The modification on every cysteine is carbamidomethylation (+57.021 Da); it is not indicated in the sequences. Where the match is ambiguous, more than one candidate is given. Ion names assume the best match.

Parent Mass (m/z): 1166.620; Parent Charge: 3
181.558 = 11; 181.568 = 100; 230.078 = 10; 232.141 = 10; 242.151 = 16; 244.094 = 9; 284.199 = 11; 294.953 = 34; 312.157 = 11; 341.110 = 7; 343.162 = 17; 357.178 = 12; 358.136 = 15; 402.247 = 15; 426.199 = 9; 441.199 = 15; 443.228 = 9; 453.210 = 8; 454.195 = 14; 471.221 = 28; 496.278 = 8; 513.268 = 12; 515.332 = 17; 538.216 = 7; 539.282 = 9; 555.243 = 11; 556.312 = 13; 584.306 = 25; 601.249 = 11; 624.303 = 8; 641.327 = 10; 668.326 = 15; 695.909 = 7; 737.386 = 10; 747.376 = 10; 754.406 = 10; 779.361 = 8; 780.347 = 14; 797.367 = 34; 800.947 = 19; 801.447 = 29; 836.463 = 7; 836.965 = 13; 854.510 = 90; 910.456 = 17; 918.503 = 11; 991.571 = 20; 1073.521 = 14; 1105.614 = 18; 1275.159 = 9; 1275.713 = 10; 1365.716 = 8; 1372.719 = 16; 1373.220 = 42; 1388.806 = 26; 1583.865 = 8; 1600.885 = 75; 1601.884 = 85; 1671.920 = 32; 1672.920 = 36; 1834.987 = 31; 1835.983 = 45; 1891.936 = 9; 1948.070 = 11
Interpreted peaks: 232.14 -> y2, 402.25 -> y3, 515.33 -> y4, 854.51 -> y7, 991.57 -> y8, 1105.61 -> y9, 1275.71 -> y10, 1388.81 -> y11, 1600.89 -> y13, 800.95 -> y13^2, 1671.92 -> y14, 836.46 -> y14^2, 1834.99 -> y15, 1948.07 -> y16, 1372.72 -> y23^2, 242.15 -> b2, 357.18 -> b3, 471.22 -> b4, 584.31 -> b5, 754.41 -> b6, 1583.87 -> y13-NH3, 453.21 -> b4-H2O, 454.20 -> b4-NH3, 737.39 -> b6-NH3, 443.23 -> a4, 556.31 -> a5, 230.08 -> int(DN), 244.09 -> int(QD), 284.20 -> int(LK[+42.0106]), 312.16 -> int(PVD), 343.16 -> int(DNL), 358.14 -> int(QDN), 441.20 -> int(PVDE), 496.28 -> int(PDLK[+42.0106]), 513.27 -> int(DNLK[+42.0106]), 555.24 -> int(PVDEN), 668.33 -> int(PVDENL), 747.38 -> int(PDLK[+42.0106]NH), 801.45 -> y13^2+i, 836.97 -> y14^2+i, 1373.22 -> y23^2+i, 1601.88 -> y13+i, 1672.92 -> y14+i, 1835.98 -> y15+i
Matches:
  IQDNLK[+42.0106]PVDENLEIYAPDLK[+42.0106]NHPEIIK[+42.0106]GR (strong)
Modified residues: acetylation on K6, acetylation on K20 and acetylation on K27
Calculated mass: 3496.8202 Da
Backbone bonds with an ion: 17 of 28
Observed mass: 3496.838 Da

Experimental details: Sampled organism(s): Saccharomyces cerevisiae. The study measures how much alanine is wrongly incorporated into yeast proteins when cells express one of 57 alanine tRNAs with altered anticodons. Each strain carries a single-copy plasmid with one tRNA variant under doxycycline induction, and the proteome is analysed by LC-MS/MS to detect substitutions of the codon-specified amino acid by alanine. Conditions of this sample: material: cells; medium: medium lacking leucine and uracil. Protein digestion was performed with trypsin. Spectra were recorded on Orbitrap Eclipse using HCD fragmentation.